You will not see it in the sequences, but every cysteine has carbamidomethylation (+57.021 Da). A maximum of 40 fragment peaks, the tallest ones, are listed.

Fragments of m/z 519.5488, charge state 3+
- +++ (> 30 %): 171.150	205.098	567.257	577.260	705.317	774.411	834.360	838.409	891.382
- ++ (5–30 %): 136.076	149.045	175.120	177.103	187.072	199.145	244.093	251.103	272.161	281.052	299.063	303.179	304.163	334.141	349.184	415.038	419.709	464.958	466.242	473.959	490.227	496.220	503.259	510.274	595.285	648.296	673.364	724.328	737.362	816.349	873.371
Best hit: DYNHSTDEEYQR (prob. 90%)
Chemical formula: C64H89N19O27
Monoisotopic mass: 1555.6175 Da
Bond coverage: 5 of 11
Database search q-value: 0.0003
Protein match: Endonuclease NBR9 (NBR9, Q08954)
Species: Saccharomyces cerevisiae
Order not shown by the fragments: D1-D7
What each peak is: {"175.12": "y1", "303.18": "y2", "466.24": "y3", "595.29": "y4", "724.33": "y5", "251.10": "a2", "136.08": "immonium Y"}
Another precursor seems to contribute: FGEGASGEER [z=2] - b2 205.10, y2 304.16, b3 334.14, y4 490.23, y5 577.26, y6 648.30, y7 705.32, y8 834.36, y9 891.38

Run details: The biological material was derived from Saccharomyces cerevisiae. Sample details: material: cells; medium: medium lacking leucine and uracil. Digestion of the proteins employed trypsin. Setup: Orbitrap Eclipse, HCD.